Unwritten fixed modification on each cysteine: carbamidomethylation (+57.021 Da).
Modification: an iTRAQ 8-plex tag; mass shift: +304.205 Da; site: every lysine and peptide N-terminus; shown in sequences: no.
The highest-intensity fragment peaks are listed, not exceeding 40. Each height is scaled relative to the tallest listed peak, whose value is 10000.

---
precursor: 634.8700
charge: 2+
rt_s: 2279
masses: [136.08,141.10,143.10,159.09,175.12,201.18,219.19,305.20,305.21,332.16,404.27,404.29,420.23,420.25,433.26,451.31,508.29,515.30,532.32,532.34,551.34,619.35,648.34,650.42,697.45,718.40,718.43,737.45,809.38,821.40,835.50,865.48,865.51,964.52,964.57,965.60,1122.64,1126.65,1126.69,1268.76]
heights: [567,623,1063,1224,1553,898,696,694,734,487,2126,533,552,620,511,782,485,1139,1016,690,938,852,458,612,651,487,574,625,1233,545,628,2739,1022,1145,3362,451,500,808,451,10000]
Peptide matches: {"VFVSPFLR": "confident"}
Chemical formula: C55[13C]7H97N14[15N]O13
Precursor error: -26.9 ppm
Annotation: [(175.12, "y1"), (305.21, "intact tag"), (332.16, "int(SPF)"), (404.27, "b1"), (433.26, "y7++"), (515.30, "y4-NH3"), (532.32, "y4"), (551.34, "b2"), (619.35, "y5"), (650.42, "b3"), (718.43, "y6"), (737.45, "b4"), (865.48, "y7"), (1268.76, "precursor")]

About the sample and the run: The sample comes from Arachis hypogaea. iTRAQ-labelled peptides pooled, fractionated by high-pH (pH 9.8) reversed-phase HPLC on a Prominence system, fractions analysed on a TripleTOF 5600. Protein cleavage by trypsin. Instrument = TripleTOF 5600.